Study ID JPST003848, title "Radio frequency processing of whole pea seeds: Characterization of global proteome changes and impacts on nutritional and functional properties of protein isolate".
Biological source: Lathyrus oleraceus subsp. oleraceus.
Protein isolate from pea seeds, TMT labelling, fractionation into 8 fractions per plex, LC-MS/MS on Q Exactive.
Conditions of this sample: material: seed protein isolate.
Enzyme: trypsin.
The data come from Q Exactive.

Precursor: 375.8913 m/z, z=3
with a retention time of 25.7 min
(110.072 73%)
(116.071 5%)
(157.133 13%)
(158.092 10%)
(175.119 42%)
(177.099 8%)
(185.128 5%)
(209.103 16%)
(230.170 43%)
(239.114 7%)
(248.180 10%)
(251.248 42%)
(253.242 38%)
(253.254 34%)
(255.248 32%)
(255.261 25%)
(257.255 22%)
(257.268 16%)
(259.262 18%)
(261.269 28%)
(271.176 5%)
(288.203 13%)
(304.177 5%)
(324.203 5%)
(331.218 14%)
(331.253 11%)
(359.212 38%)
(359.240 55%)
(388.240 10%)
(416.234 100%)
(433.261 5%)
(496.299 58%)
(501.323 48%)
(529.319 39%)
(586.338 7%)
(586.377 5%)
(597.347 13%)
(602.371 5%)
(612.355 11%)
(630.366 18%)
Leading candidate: (+229.16)-EGITHALR
Probability correct: 99%
Elemental formula: C46[13C]4H85N14[15N]O14; Calculated mass: 1124.6505 Da; Precursor error: +1.4 ppm; Intensity explained: 67%; Bond coverage: 7 of 7; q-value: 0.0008; From protein: glutamate--tRNA ligase (KIW84_064246, A0A9D4WDU0); Residues: 415-422; Measured neutral mass: 1124.652 Da; Residues the ladder does not order: none
Assigned peaks:
m/z 110.072: imm H
m/z 157.133: internal-AL-CO
m/z 158.092: y1-NH3
m/z 175.119: y1
m/z 185.128: internal-AL
m/z 209.103: internal-HA
m/z 230.170: whole tag
m/z 239.114: internal-TH
m/z 271.176: y2-NH3
m/z 288.203: y2
m/z 331.218: a1
m/z 359.212: b1
m/z 359.240: y3
m/z 388.240: a2
m/z 416.234: b2
m/z 496.299: y4
m/z 501.323: a3
m/z 529.319: b3
m/z 597.347: y5
m/z 602.371: a4
m/z 612.355: b4-H2O
m/z 630.366: b4